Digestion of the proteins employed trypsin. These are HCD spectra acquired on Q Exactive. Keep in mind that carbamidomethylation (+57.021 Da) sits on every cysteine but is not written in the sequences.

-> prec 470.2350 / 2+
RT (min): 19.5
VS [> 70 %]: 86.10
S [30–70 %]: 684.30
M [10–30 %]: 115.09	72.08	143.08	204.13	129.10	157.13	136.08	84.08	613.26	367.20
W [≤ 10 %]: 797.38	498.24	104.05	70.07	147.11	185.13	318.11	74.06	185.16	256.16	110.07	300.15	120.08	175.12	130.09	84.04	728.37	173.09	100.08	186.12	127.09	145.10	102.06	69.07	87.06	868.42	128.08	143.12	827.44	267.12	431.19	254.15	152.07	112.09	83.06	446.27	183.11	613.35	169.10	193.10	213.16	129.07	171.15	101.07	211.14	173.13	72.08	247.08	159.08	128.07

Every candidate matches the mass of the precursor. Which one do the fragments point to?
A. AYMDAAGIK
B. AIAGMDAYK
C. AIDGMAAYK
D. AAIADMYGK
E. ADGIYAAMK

The answer is D, AAIADMYGK. Number of matched b and y ions: 2 for A, 5 for B, 4 for C, 10 for D and 2 for E.

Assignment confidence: firm
Labelled peaks: y1 147.11 | y2 204.13 | y3 367.20 | y4 498.24 | y5 613.26 | y6 684.30 | y7 797.38 | y8 868.42 | b2 143.08 | b3 256.16 | y1-H2O 129.10 | y1-NH3 130.09 | y2-H2O 186.12 | a2 115.09 | internal-AI-CO 157.13 | internal-AI 185.13 | internal-DM 247.08 | internal-IAD 300.15 | internal-ADM 318.11 | internal-IADM 431.19 | imm(K-NH3) 84.08 | imm(L/I) 86.10 | imm(M) 104.05 | imm(Y) 136.08